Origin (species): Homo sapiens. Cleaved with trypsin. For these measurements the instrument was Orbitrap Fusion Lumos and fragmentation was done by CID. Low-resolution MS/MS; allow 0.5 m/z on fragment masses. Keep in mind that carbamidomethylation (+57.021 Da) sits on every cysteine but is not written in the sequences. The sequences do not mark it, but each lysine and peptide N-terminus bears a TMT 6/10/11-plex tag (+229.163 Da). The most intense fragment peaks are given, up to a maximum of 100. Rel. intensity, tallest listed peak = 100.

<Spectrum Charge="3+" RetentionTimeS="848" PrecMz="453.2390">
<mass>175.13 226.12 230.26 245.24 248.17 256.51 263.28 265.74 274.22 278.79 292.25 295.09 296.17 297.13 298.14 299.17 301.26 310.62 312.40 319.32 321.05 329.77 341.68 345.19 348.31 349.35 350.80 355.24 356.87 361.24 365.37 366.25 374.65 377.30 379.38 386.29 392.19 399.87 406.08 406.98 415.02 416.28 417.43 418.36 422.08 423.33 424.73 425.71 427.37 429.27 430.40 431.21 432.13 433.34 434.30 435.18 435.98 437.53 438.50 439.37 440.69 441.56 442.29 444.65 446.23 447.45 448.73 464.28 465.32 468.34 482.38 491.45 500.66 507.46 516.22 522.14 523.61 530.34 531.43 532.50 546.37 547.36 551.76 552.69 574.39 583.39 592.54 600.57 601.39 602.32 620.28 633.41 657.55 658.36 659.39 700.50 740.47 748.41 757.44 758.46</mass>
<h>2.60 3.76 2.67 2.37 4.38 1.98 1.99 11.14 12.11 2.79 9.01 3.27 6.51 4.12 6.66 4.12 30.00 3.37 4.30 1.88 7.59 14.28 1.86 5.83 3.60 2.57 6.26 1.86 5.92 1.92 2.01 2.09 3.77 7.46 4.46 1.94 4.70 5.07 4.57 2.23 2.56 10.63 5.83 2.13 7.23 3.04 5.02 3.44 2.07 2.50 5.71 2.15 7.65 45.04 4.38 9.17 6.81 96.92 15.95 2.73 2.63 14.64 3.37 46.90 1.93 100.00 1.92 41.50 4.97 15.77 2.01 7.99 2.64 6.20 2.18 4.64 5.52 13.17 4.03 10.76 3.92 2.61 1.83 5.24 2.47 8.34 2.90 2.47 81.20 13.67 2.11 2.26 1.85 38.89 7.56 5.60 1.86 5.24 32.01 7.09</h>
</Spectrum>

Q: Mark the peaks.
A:
447.45	precursor-H2O^3
601.39	y5
464.28	y4
658.36	b4
757.44	b5
301.26	y5^2
329.77	b4^2
602.32	y5 13C
530.34	b3
265.74	b3^2
416.28	b2
292.25	y5-H2O^2
583.39	b9-H2O^2 or y5-H2O
659.39	b4 13C
377.30	y3
758.46	b5 13C
345.19	b1
700.50	y6
465.32	y4 13C
531.43	b3 13C
175.13	y1

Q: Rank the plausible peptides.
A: DANQVHSTTR [very strong]

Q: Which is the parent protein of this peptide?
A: Interferon regulatory factor 2-binding protein 2 (IRF2BP2, Q7Z5L9), residues 443 to 452.

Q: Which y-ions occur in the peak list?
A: y1, y3, y4, y5 and y6.